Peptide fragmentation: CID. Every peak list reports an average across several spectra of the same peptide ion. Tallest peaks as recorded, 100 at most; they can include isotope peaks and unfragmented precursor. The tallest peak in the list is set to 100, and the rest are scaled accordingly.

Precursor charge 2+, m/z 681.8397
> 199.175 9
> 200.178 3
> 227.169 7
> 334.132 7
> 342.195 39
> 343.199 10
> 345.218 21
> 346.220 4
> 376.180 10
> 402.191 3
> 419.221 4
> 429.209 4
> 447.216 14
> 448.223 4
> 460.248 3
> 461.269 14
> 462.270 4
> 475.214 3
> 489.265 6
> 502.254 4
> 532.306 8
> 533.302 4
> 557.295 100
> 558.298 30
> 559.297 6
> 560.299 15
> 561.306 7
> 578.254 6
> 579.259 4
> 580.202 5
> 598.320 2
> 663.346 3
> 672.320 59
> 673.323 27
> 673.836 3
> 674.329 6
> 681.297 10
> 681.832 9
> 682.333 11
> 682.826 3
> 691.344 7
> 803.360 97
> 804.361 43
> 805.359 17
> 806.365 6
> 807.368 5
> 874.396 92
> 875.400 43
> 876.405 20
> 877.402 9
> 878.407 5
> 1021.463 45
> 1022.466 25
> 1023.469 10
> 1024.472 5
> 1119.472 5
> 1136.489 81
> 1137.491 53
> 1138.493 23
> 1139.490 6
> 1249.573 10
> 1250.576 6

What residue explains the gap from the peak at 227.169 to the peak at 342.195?
The peaks are 115.026 apart, matching aspartate (D) with residue mass 115.027.

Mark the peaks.
345.218: y3, 460.248: y4, 557.295: y5, 672.320: y6, 803.360: y7, 402.191: y7++, 874.396: y8, 1021.463: y9, 1136.489: y10, 1249.573: y11, 227.169: b2, 342.195: b3, 489.265: b4, 560.299: b5, 691.344: b6, 1119.472: y10-NH3, 199.175: a2, 461.269: a4, 532.306: a5, 663.346: a6, 681.832: prec++, 334.132: int(DFA), 376.180: int(LDF), 447.216: int(LDFA), 200.178: a2 M+1, 343.199: b3 M+1, 346.220: y3 M+1, 448.223: int(LDFA) M+1, 462.270: a4 M+1, 533.302: a5 M+1, 558.298: y5 M+1, 559.297: y5 M+2, 561.306: b5 M+1, 673.323: y6 M+1, 674.329: y6 M+2, 682.333: prec++ M+1, 682.826: prec++ M+2, 804.361: y7 M+1, 805.359: y7 M+2, 806.365: y7 M+3, 875.400: y8 M+1, 876.405: y8 M+2, 877.402: y8 M+3, 1022.466: y9 M+1, 1023.469: y9 M+2, 1024.472: y9 M+3, 1137.491: y10 M+1, 1138.493: y10 M+2, 1139.490: y10 M+3, 1250.576: y11 M+1

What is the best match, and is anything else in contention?
LLDFAMDPDGIR 0.99